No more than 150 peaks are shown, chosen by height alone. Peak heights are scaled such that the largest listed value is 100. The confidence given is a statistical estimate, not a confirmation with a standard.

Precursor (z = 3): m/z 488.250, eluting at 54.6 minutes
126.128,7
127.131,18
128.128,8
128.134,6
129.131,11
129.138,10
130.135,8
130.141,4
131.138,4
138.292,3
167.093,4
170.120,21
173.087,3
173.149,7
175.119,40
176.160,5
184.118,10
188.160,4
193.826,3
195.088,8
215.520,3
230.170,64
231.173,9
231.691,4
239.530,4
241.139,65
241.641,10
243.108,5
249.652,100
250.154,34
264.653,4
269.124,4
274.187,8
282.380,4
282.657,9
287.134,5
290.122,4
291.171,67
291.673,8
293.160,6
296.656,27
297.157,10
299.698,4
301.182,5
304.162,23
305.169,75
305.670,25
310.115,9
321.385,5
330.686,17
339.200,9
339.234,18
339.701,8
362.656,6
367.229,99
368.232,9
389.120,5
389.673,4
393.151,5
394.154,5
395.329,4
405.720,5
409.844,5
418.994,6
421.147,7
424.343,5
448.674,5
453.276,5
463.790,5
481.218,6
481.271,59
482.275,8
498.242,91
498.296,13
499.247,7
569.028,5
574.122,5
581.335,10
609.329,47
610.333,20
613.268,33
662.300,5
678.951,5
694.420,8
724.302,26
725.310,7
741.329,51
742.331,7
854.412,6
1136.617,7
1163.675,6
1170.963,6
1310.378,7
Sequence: (+229.16)-HNQLQDGHER
Estimated probability: 99%
Competing matches: none found
Molecular formula: C57[13C]4H96N21[15N]O20
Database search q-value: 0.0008
Protein's organism: Homo sapiens
Precursor neutral mass: 1461.728 Da
Annotated peaks:
ion	m/z
y1	175.119
y2	304.162
y4	498.242
y5	613.268
y6	741.329
y7	854.412
b1	367.229
b1(2+)	184.118
b2	481.271
b2(2+)	241.139
b3	609.329
b3(2+)	305.169
y2-17	287.134
y4-17	481.218
y6-17	724.302
y6-17(2+)	362.656
b3-17(2+)	296.656
a1	339.234
a2	453.276
a3	581.335
int(GH-28)	167.093
int(GH)	195.088
int(NQ)	243.108
int(DGH)	310.115
tag ion	230.170
reporter	126.128
reporter	127.131
reporter	128.128
reporter	128.134
reporter	129.131
reporter	129.138
reporter	130.135
reporter	130.141
reporter	131.138
tag ion isotope	231.173
b2(2+) isotope	241.641
b3-17(2+) isotope	297.157
b3(2+) isotope	305.670
b1 isotope	368.232
b2 isotope	482.275
y4 isotope	499.247
b3 isotope	610.333
y6-17 isotope	725.310
y6 isotope	742.331

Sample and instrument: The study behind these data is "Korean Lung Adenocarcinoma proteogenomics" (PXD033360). Taxonomy: Homo sapiens. Conditions of this sample: material: lung tissue; clinical group: never-smoker lung adenocarcinoma without EGFR or ALK alteration; extract: tryptic peptides, high-pH reversed-phase fraction, global proteome; fraction: 11. Proteins were digested with trypsin. Run on Q Exactive, fragmented with HCD.